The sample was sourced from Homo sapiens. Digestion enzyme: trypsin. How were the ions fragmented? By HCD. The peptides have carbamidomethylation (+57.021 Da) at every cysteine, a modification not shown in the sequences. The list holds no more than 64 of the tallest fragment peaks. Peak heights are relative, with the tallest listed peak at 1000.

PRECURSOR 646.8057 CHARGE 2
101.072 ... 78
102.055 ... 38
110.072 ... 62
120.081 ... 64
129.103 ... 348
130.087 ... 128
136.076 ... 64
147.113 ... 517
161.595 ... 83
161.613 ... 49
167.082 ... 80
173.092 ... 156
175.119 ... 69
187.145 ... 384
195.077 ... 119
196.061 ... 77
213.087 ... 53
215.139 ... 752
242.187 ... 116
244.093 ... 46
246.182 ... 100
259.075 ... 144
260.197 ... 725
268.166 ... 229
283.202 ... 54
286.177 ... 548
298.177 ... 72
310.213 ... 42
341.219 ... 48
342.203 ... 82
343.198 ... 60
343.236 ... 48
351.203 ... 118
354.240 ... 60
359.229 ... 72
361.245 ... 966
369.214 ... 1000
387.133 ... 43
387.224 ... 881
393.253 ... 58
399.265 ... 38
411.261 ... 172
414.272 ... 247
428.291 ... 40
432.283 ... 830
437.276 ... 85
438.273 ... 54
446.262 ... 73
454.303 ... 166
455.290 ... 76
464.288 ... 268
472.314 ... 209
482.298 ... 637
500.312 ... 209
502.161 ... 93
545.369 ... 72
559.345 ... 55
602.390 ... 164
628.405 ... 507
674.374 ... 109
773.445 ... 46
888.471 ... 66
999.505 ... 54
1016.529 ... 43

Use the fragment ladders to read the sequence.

The precursor ion (m/z 646.8057, charge 2+) has a neutral mass of 1291.597 Da.

In the y series, reading runs from the C-terminus and begins at water plus a proton (19.018):
y1 147.113: +128.095 = K
y2 246.182: +99.069 = V
y4 446.262: +200.080 = perhaps A + E (order unknown)
y5 559.345: +113.083 = L/I
y6 674.374: +115.029 = D
y7 773.445: +99.071 = V
y8 888.471: +115.026 = D
y9 1016.529: +128.058 = Q
What remains between the final y ion and the whole peptide (MH+)? 276.08 = perhaps E + M(+15.99) (order unknown)

Partial sequence: <276.08>QDVDL<200.080>VK. L = Leu or Ile.

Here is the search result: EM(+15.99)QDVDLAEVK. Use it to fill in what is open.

EM(+15.99) weighs 276.078, for the gap of 276.08.
AE weighs 200.080, for the gap of 200.080.
Peptide mass: 1291.597 Da (calculated).

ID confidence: almost certain, 99%
Assignments: imm(Q) = 101.07, a1 = 102.06, y1-H2O = 129.10, y1-NH3 = 130.09, y1 = 147.11, b2-CH4SO = 213.09, y2 = 246.18, b2-H2O = 259.08, b3-H2O = 387.13, y7 2+ = 387.22, y4 = 446.26, b4-H2O = 502.16, y5 = 559.35, y6 = 674.37, y7 = 773.45, y8 = 888.47, y9-NH3 = 999.51, y9 = 1016.53